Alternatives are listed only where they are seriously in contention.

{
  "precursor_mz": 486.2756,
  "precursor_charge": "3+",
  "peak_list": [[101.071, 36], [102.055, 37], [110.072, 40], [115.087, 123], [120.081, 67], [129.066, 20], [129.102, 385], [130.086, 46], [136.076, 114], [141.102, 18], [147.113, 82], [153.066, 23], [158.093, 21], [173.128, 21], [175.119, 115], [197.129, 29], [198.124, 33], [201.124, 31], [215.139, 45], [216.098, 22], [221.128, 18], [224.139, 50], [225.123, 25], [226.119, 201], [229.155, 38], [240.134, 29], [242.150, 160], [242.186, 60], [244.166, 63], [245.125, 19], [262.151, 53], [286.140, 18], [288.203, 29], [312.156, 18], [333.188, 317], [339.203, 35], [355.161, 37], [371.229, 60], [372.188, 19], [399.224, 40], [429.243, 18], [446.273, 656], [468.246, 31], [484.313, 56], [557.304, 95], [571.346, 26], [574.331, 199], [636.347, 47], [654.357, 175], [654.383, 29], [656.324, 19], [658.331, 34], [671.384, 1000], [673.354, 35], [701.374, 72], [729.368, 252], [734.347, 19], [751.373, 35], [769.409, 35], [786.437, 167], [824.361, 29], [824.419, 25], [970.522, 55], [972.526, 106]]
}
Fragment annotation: 175.119 -> y(1) +R | 262.151 -> y(2) +S | 333.188 -> y(3) +A | 446.273 -> y(4) +L | 574.331 -> y(5) +Q | 671.384 -> y(6) +P | 242.186 -> b(2) +LK | 371.229 -> b(3) +E | 484.313 -> b(4) +L | 571.346 -> b(5) +S | 786.437 -> b(7) +TN | 158.093 -> y(1)-NH3 | 245.125 -> y(2)-NH3 | 429.243 -> y(4)-NH3 | 557.304 -> y(5)-NH3 | 654.357 -> y(6)-NH3 | 654.383 -> b(6)-H2O | 769.409 -> b(7)-NH3 | 173.128 -> internal-LS-CO | 198.124 -> internal-PQ-CO | 201.124 -> internal-LS | 216.098 -> internal-TN | 226.119 -> internal-PQ | 242.150 -> internal-QL | 339.203 -> internal-PQL | 101.071 -> immonium Q | 102.055 -> immonium E
What it could be:
1. LKELSTNPQLASR [firm, 98%]
Modified residues: none | Calculated mass: 1455.8045 Da | Mass error: +0.3 ppm | Matched intensity: 63% | Backbone bonds with an ion: 10 of 12 | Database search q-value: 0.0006 | Measured neutral mass: 1455.805 Da

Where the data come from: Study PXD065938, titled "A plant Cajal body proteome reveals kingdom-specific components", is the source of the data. The specimen is from Nicotiana benthamiana. Experimental condition: material: leaf; extract: streptavidin-enriched biotinylated proteins; treatment: biotin labelling; method: Q Exactive HF, top7; pooled peak list. The proteins were cleaved with trypsin. Where isotope peaks gave a fragment's charge, it was converted to its singly charged m/z.